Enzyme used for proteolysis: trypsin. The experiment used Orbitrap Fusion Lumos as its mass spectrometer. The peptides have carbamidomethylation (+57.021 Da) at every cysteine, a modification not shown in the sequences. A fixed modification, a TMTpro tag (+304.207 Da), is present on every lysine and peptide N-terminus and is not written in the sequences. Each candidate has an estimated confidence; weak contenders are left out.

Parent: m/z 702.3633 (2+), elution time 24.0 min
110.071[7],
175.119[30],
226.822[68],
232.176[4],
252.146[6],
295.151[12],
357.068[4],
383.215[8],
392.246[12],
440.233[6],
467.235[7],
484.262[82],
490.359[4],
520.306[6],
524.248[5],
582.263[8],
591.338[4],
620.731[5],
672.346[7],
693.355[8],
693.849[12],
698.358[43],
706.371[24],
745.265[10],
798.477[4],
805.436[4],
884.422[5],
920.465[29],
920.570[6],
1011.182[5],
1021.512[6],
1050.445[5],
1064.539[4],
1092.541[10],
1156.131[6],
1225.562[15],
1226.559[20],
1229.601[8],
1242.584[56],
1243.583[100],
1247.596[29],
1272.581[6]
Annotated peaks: y1 at 175.119; y3 at 383.215; y4 at 484.262; y6 at 698.358; y8 at 884.422; b1 at 392.246; b2 at 520.306; b3 at 591.338; b4 at 706.371; b5 at 805.436; b6 at 920.465; b7 at 1021.512; b8 at 1092.541; b9 at 1229.601; y2-NH3 at 295.151; y4-NH3 at 467.235; y5-NH3 at 582.263; precursor-H2O(2+) at 693.355; precursor-NH3(2+) at 693.849; immonium H at 110.071
Candidate sequences:
1. SQADVDTAHR | 99%
Modifications: only the fixed ones
Formula: C51[13C]7H95N17[15N]2O21
Precursor error: -0.4 ppm
Backbone bonds with an ion: 9 of 9
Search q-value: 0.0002